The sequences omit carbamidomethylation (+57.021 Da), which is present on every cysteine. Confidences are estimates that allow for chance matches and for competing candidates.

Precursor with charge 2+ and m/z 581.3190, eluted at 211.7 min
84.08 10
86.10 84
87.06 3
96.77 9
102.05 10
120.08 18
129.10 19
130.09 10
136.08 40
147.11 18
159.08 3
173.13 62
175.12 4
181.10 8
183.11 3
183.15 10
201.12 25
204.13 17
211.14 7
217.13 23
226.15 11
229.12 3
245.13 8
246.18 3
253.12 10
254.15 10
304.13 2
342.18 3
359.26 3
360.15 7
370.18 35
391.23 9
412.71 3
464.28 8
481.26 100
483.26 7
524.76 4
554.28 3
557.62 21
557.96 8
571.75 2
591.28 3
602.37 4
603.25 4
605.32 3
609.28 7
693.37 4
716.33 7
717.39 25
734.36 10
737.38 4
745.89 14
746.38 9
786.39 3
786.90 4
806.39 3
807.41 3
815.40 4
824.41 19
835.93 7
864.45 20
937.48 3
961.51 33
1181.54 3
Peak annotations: 147.11 y1 +K, 246.18 y2 +V, 359.26 y3 +L, 602.37 y5 +GW, 717.39 y6 +D, 864.45 y7 +F, 961.51 y8 +P, 481.26 y8++, 201.12 b2 +SL, 129.10 y1-H2O, 130.09 y1-NH3, 183.11 b2-H2O, 173.13 a2, 183.15 int(LP-CO), 211.14 int(LP), 217.13 int(PF-CO), 245.13 int(PF), 360.15 int(PFD), 603.25 int(PFDGW), 84.08 immonium K-NH3, 86.10 immonium L/I, 120.08 immonium F
Top hit: SLPFDGWLVK 99%
PTMs: none; Theoretical neutral mass: 1160.6230 Da; Explained intensity: 59%; Backbone bonds with an ion: 7 of 9; Neutral mass: 1160.623 Da; Specificity: one end was not made by the enzyme; Residues whose order the peaks leave open: S1-L2, G6-W7

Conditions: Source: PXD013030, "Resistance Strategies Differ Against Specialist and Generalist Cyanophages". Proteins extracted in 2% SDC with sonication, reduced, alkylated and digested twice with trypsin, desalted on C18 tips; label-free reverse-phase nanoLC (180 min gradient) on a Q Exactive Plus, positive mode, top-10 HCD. The sample: organism: Synechococcus; treatment: cyanophage infection. Protease used: trypsin. The technique used to fragment the peptides was HCD.